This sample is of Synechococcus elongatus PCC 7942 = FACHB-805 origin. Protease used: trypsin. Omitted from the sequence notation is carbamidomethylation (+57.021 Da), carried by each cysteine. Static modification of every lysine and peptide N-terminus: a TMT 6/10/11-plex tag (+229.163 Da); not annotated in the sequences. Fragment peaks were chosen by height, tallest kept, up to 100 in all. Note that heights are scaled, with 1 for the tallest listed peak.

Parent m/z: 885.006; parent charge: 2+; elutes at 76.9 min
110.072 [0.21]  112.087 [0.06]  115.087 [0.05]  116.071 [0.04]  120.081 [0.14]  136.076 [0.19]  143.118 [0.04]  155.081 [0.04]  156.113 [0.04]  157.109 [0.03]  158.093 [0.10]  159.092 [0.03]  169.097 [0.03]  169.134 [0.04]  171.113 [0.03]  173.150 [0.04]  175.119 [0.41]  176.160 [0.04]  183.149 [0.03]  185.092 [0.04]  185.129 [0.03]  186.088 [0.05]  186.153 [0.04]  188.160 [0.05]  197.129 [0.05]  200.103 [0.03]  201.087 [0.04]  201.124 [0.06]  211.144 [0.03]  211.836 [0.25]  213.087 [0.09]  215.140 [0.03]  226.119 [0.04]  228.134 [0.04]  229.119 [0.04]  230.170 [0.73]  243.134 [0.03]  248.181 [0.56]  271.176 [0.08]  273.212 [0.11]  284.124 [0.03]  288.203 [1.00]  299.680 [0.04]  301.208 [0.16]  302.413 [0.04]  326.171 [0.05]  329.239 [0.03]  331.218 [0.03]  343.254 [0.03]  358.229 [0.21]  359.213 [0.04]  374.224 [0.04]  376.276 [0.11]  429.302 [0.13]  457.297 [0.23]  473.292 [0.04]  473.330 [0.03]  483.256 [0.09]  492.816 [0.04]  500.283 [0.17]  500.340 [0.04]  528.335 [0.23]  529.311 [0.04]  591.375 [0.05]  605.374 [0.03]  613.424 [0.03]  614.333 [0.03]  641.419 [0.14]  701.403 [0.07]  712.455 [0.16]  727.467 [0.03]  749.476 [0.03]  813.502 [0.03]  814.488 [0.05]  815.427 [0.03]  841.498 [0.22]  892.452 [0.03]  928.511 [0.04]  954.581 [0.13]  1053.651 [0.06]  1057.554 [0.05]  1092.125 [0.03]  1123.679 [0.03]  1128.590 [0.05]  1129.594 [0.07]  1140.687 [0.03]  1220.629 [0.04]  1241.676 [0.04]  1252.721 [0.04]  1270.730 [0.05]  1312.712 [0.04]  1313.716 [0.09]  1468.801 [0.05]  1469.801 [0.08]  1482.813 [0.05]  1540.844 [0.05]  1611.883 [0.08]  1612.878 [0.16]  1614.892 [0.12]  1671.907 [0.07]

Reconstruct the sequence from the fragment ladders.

Charge 2+ and m/z 885.006 put the neutral mass of the precursor at 1767.997 Da.

y ladder (C-terminus first), start = water + proton (19.018):
y1 175.119: +156.101 = R
y2 288.203: +113.084 = L/I
y4 500.283: +212.080 = a gap consistent with D + P
y? 815.427: +315.144 = an unassigned stretch
y? 928.511: +113.084 = L/I
y? 1057.554: +129.043 = E
y? 1128.590: +71.036 = A
y? 1241.676: +113.086 = L/I
y? 1312.712: +71.036 = A
y? 1468.801: +156.089 = a gap consistent with R, or G + V
Subtract the last y ion from the whole peptide (MH+): 300.20 = A with the terminal +229.16

Reading the b ions from the N-terminus, with a proton (1.007) as the start:
b1 301.208: +300.201 = A with the terminal +229.16
b2 358.229: +57.021 = G
b3 457.297: +99.068 = V
b4 528.335: +71.038 = A
b5 641.419: +113.084 = L/I
b6 712.455: +71.036 = A
b7 841.498: +129.043 = E
b8 954.581: +113.083 = L/I
b9 1053.651: +99.070 = V
b10 1140.687: +87.036 = S

b 1140.687 plus y 500.283 differs from the neutral mass plus two protons by 129.04 = E

Combined: AGVALAELVSE{212.080}LR. These steps give only the mass of each gap. L stands for leucine or isoleucine, which have the same mass.

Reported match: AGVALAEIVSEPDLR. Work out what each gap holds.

PD accounts for the 212.080 gap (calc. 212.080).
The peptide's calculated mass is 1767.993 Da.

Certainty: 0.99
Peaks accounted for: 175.119 y1, 288.203 y2, 500.283 y4, 815.427 y7, 928.511 y8, 1057.554 y9, 1128.590 y10, 1241.676 y11, 1312.712 y12, 1468.801 y14, 301.208 b1, 358.229 b2, 457.297 b3, 528.335 b4, 641.419 b5, 712.455 b6, 841.498 b7, 954.581 b8, 1053.651 b9, 1140.687 b10, 157.109 y1-H2O, 158.093 y1-NH3, 271.176 y2-NH3, 483.256 y4-NH3, 273.212 a1, 429.302 a3, 500.340 a4, 613.424 a5, 813.502 a7, 143.118 internal-VA-CO, 171.113 internal-VA, 185.092 internal-PD-CO, 185.129 internal-AL, 201.087 internal-AE, 201.124 internal-DL-CO, 213.087 internal-PD, 215.140 internal-EI-CO, 228.134 internal-GVA, 229.119 internal-DL, 243.134 internal-EI, 326.171 internal-PDL, 112.087 R-NH3 immonium, 230.170 tag ion, 1129.594 y10 iso1, 1469.801 y14 iso1